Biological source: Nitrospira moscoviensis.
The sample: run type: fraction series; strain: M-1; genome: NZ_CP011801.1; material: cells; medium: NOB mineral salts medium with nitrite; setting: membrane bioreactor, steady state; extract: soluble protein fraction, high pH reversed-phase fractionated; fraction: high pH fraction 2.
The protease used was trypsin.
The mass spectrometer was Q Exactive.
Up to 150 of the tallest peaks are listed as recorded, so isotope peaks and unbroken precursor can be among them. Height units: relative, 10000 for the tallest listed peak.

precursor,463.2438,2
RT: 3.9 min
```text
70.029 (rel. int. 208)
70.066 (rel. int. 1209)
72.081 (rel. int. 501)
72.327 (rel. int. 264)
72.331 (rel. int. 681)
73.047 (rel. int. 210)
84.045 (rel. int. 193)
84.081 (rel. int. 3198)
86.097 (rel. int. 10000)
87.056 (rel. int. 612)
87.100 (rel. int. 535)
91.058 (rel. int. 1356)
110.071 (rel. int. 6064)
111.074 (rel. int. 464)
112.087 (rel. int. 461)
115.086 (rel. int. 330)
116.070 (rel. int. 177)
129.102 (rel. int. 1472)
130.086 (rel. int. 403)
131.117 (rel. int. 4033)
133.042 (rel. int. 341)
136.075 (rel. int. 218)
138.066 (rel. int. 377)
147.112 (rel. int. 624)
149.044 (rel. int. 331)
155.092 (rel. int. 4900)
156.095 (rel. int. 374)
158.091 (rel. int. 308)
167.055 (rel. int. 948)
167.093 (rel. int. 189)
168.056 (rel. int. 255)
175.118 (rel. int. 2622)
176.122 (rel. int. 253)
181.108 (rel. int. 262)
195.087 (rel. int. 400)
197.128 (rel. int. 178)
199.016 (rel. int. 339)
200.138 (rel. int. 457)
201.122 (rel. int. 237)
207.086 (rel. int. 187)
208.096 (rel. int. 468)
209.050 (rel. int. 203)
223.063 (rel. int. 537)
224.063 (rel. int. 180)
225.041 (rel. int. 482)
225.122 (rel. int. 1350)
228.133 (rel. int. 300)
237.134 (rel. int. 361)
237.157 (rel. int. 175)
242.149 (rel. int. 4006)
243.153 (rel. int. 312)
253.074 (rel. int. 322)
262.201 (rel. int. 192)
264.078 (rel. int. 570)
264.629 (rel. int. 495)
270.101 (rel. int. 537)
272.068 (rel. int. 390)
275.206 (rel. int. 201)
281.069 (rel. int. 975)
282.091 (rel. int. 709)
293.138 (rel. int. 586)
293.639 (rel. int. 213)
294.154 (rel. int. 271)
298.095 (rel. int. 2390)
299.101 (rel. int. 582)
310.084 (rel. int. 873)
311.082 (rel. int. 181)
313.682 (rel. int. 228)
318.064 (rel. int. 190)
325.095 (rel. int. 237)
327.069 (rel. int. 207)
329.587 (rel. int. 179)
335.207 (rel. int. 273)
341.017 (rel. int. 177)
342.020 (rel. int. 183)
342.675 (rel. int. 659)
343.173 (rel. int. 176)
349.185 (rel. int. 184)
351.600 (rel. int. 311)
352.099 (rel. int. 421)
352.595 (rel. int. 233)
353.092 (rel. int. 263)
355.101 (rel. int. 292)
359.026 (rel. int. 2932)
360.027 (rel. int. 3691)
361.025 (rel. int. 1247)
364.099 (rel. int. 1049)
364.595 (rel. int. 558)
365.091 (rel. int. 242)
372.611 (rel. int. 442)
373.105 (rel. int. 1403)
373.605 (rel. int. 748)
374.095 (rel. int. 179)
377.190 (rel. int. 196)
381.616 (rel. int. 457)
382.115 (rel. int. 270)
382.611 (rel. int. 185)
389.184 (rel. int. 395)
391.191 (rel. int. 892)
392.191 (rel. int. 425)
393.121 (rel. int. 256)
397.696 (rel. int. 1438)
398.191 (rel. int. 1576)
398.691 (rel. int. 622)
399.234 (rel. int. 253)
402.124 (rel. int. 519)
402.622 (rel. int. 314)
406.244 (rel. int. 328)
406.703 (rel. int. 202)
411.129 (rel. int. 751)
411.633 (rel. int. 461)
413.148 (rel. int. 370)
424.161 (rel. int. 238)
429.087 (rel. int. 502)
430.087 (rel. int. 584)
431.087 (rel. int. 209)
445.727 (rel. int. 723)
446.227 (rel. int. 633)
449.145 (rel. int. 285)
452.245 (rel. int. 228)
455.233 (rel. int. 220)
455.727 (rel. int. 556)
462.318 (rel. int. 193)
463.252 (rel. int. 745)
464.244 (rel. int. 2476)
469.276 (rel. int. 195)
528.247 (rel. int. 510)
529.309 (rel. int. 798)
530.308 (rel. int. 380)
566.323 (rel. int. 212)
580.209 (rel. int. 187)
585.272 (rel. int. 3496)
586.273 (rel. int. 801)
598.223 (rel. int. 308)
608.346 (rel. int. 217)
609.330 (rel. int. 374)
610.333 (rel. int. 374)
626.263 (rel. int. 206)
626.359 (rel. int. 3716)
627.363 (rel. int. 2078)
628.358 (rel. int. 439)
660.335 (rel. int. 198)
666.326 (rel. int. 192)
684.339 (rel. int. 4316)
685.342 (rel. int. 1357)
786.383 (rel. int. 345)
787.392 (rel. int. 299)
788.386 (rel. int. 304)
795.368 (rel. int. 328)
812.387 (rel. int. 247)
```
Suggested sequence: LQVGHSER (very high)
Modified residues: none | Elemental formula: C38H64N14O13 | Calculated mass: 924.4777 Da | Precursor mass error: -5.1 ppm | Share of listed intensity explained: 38% | Bonds covered: 6 of 7 | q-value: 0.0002 | From protein: Putative Oxidoreductase, Gfo/Idh/MocA family (NITMOv2_3534, A0A0K2GG66) | Neutral mass: 924.473 Da | Order not shown by the fragments: S6-E7
Annotated peaks: 72.081 imm(V), 84.045 imm(E-H2O), 86.097 imm(L/I), 87.100 imm(L/I) 13C, 110.071 imm(H), 111.074 imm(H) 13C, 112.087 imm(R-NH3), 158.091 y(1)-NH3, 175.118 y(1), 176.122 y(1) 13C, 225.122 b(2)-NH3, 242.149 b(2), 243.153 b(2) 13C, 264.629 y(4)++, 293.138 y(5)++, 293.639 y(5)++ 13C, 294.154 VGH internal, 342.675 y(6)++, 391.191 y(3), 392.191 y(3) 13C, 397.696 y(7)-H2O++, 398.191 y(7)-NH3++, 398.691 y(7)-NH3++ 13C, 406.703 y(7)++, 528.247 y(4), 585.272 y(5), 586.273 y(5) 13C, 666.326 y(6)-H2O, 684.339 y(6), 685.342 y(6) 13C, 795.368 y(7)-NH3, 812.387 y(7)